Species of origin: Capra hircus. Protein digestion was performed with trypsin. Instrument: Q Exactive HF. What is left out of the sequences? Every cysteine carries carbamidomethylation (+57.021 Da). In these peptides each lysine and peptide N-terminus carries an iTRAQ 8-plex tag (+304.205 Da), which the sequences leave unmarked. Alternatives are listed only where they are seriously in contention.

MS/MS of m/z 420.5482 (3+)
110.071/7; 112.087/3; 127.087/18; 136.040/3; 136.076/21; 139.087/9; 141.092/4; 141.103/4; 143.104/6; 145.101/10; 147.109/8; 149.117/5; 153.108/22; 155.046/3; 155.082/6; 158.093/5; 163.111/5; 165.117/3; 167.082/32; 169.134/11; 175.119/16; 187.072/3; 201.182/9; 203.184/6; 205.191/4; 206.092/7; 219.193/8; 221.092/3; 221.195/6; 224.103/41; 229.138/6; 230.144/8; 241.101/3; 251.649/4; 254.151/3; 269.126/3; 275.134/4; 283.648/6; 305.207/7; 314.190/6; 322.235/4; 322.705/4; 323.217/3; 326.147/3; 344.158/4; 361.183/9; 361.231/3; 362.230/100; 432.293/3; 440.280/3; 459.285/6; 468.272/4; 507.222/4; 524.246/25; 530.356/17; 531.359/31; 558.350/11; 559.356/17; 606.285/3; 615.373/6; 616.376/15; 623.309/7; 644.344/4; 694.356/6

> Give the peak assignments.
175.119 y1 +R, 361.183 y3 +GE, 524.246 y4 +Y, 694.356 y6 +GL, 623.309 b3 +NM[Oxidation]G, 158.093 y1-NH3, 344.158 y3-NH3, 507.222 y4-NH3, 606.285 b3-NH3, 112.087 immonium R-NH3, 136.076 immonium Y

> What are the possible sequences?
{"NM[Oxidation]GLYGER": "confident"}